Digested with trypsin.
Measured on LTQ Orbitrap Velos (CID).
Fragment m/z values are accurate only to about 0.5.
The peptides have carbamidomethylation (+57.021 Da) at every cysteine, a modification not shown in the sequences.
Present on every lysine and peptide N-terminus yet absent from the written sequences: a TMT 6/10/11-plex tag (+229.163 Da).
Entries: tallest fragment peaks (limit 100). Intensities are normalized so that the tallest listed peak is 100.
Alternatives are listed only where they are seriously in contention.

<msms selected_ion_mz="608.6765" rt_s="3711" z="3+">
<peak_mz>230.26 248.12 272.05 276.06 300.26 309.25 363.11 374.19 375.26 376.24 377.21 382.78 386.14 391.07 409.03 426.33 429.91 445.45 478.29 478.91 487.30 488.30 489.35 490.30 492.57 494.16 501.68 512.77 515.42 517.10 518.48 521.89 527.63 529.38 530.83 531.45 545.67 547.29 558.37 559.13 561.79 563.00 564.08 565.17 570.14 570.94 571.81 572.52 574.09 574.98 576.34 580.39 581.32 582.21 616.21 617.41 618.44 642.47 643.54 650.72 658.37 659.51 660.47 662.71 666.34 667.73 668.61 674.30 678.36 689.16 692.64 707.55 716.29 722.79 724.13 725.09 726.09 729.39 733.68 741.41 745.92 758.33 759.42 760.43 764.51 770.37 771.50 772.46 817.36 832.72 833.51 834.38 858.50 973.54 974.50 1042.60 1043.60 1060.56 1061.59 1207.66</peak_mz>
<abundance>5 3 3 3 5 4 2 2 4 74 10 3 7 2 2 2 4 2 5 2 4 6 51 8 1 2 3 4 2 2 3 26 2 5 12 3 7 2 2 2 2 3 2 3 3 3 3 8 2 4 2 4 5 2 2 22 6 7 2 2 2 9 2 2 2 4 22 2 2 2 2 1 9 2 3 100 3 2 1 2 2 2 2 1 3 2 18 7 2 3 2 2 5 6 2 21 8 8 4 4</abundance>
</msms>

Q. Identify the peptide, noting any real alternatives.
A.
* LADLESDSFQLK (0.99)

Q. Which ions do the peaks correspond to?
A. 725.09 [b(11)++] | 376.24 [y(1)] | 489.35 [y(2)] | 521.89 [b(8)-H2O++] | 617.41 [y(3)] | 668.61 [b(10)++] | 1042.60 [b(8)-H2O] | 771.50 [b(5)] | 530.83 [b(8)++] | 377.21 [y(1) M+1] | 659.51 [b(10)-H2O++] | 716.29 [b(11)-H2O++ or b(11)-NH3++] | 1060.56 [b(8)] | 1043.60 [b(8)-H2O M+1] | 490.30 [y(2) M+1] | 642.47 [b(4)] | 772.46 [b(5) M+1] | 618.44 [y(3) M+1] | 973.54 [b(7)] | 858.50 [b(6)] | 529.38 [b(3)] | 1061.59 [b(8) M+1] | 309.25 [y(3)++] | 487.30 [b(7)++] | 429.91 [b(6)++] | 1207.66 [b(9)] | 764.51 [y(4)] | 382.78 [y(4)++] | 974.50 [b(7) M+1] | 643.54 [b(4) M+1]

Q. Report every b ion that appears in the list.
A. b3, b4, b5, b6, b7, b8, b9, b10 and b11.

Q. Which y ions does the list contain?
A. y1, y2, y3 and y4.